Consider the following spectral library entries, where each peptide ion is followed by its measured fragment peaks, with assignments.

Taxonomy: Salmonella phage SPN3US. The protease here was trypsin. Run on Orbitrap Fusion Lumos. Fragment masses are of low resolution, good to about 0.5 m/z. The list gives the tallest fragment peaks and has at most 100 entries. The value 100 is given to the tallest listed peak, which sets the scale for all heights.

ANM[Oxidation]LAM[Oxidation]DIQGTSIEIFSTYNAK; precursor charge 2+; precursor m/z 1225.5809
129.12 29 y1-H2O
130.05 20
136.18 23 immonium Y
175.08 62
185.14 26
186.08 21 b2
211.19 20
218.16 37 y2
242.14 32
243.33 26
261.17 22
262.09 24
272.11 29
284.06 28
297.07 27
315.18 24 y3-NH3 or b3-H2O
316.10 22
332.25 57 y3
333.14 99 b3
334.16 40
357.17 25
359.13 40
360.09 78
379.17 26
383.23 21
393.20 21
395.24 26
397.14 42
401.19 35
403.17 27
412.07 21
416.25 100
417.28 47
418.01 21
419.12 24
425.20 21
429.22 22 b4-NH3
431.24 42
446.23 63 b4
447.23 46
448.28 24
453.23 21
454.14 59
455.12 29
466.20 43
469.29 27
470.20 29
472.24 26
482.22 24
489.14 28
495.29 35 y4
496.15 31
500.24 29 b5-NH3
510.31 20
511.26 34
516.20 25
517.28 39 b5
520.09 25
524.31 24
528.25 20
539.36 21
568.20 36
569.21 34
573.20 20
584.32 27
588.31 86
594.27 27
595.25 31
596.26 44 y5
610.36 22
611.36 23
615.38 22
639.38 52
641.24 29
666.29 28 y6-NH3
667.28 20
681.28 29
683.33 39 y6
684.22 33
688.16 20
694.42 51
710.40 23
711.22 23
714.44 22
738.35 37
761.29 23 b7-H2O
763.25 21
781.36 24
813.34 28 y7-NH3
830.32 51 y7
831.41 42
867.22 39
893.41 23
938.32 20
943.42 26 y8
951.91 32
957.42 23
1153.48 27
1182.50 33
1209.56 87
ID confidence: confident